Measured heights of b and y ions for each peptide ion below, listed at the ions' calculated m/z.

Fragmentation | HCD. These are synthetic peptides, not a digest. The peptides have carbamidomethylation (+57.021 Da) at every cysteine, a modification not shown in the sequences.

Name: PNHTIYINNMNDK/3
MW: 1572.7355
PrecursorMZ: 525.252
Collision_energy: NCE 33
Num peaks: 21
147.1128 36 y1+
212.1030 6 b2+
225.6084 6 b4++
262.1397 21 y2+
282.1505 9 b5++
349.1619 19 b3+
363.6821 15 b6++
376.1827 25 y3+
450.2096 36 b4+
477.2456 27 b8++
506.2318 3 y8++
507.2231 30 y4+
563.2936 45 b5+
621.2661 43 y5+
681.8271 4 y11++
726.3569 72 b6+
735.3090 100 y6+
839.4410 12 b7+
848.3931 30 y7+
953.4839 12 b8+
1011.4564 16 y8+

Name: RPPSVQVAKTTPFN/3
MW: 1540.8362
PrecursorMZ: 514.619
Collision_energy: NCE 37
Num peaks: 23
133.0608 100 y1+
254.1611 8 b2+
269.1608 3 b5++
280.1292 8 y2+
333.1901 12 b6++
351.2139 1 b3+
377.1819 24 y3+
382.7243 5 b7++
418.2429 3 b8++
438.2459 46 b4+
439.2425 8 y8++
478.2296 5 y4+
482.2903 1 b9++
532.8142 6 b10++
537.3143 44 b5+
583.3380 11 b11++
665.3729 42 b6+
707.3723 5 y6+
764.4413 16 b7+
778.4094 12 y7+
835.4785 31 b8+
877.4778 6 y8+
963.5734 8 b9+

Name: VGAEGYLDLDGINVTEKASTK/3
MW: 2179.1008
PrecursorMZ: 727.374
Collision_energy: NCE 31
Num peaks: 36
147.1128 22 y1+
157.0972 83 b2+
228.1343 49 b3+
248.1605 10 y2+
335.1925 20 y3+
357.1768 17 b4+
382.7111 3 y7++
406.2296 22 y4+
414.1983 4 b5+
489.2667 11 y9++
534.3246 22 y5+
574.3195 27 y11++
577.2617 7 b6+
631.8329 19 y12++
663.3672 19 y6+
688.3750 28 y13++
690.3457 8 b7+
745.8885 55 y14++
764.4149 64 y7+
802.4305 69 y15++
805.3727 9 b8+
863.4833 23 y8+
883.9622 21 y16++
912.4729 63 y17++
918.4567 4 b9+
976.9942 21 y18++
977.5262 100 y9+
1012.5128 14 y19++
1033.4836 5 b10+
1041.0234 36 y20++
1147.6317 48 y11+
1262.6587 49 y12+
1317.6321 3 b13+
1375.7427 15 y13+
1490.7697 23 y14+
1603.8538 5 y15+

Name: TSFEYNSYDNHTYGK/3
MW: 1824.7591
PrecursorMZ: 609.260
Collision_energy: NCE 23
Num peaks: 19
189.0870 28 b2+
204.1343 2 y2+
336.1554 2 b3+
360.1772 2 y6++
367.1976 2 y3+
465.1980 4 b4+
468.2453 1 y4+
499.2223 1 y8++
542.7383 3 y9++
681.2914 39 y11++
719.3471 2 y6+
745.8127 38 y12++
819.3470 100 y13++
834.3741 3 y7+
862.8630 19 y14++
997.4374 2 y8+
1084.4694 2 y9+
1198.5123 2 y10+
1361.5757 1 y11+

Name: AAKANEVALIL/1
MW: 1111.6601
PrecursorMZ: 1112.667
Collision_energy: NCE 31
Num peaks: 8
271.1765 11 b3+
342.2136 26 b4+
456.2565 16 b5+
585.2991 38 b6+
684.3675 62 b7+
755.4046 61 b8+
868.4887 100 b9+
981.5728 61 b10+

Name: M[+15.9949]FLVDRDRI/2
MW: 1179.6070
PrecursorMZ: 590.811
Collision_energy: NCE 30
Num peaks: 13
280.1692 99 y4++
288.2030 22 y2+
295.1111 96 b2+
337.6826 15 y5++
408.1952 100 b3+
443.7589 45 y7++
507.2636 15 b4+
517.2931 34 y8++
622.2905 16 b5+
674.3580 38 y5+
773.4265 39 y6+
886.5105 21 y7+
893.4186 15 b7+